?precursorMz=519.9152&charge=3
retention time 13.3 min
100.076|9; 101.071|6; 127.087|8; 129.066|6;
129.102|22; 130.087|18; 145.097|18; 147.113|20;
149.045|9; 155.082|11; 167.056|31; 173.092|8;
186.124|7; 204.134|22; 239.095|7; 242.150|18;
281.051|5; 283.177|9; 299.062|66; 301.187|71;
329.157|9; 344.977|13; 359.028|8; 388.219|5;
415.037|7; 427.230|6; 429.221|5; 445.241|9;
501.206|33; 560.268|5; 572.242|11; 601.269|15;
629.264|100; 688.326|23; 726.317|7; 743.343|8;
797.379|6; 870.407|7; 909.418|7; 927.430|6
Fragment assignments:
internal-AG-CO 101.071
internal-PG-CO 127.087
internal-AG 129.066
y1-H2O 129.102
y1-NH3 130.087
y1 147.113
internal-PG 155.082
y2-H2O 186.124
y2 204.134
internal-P(ox)K 242.150
y3-H2O 283.177
y3 301.187
b3 329.157
y4 388.219
y5-H2O 427.230
y5 445.241
b5 501.206
y6 560.268
b6 572.242
a7 601.269
b7 629.264
y8 688.326
b9 870.407
b10-H2O 909.418
b10 927.430
Match: GDRGDAGP(ox)KGADGSPGK (0.40); else other (0.60)
Measured neutral mass: 1556.724 Da

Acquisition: The analysed material came from Equus caballus. Recorded for this sample: material: superficial digital flexor tendon fascicles; time: 0 days (not weight-bearing). Proteins were cut into peptides with trypsin. Analysis was carried out on Q Exactive.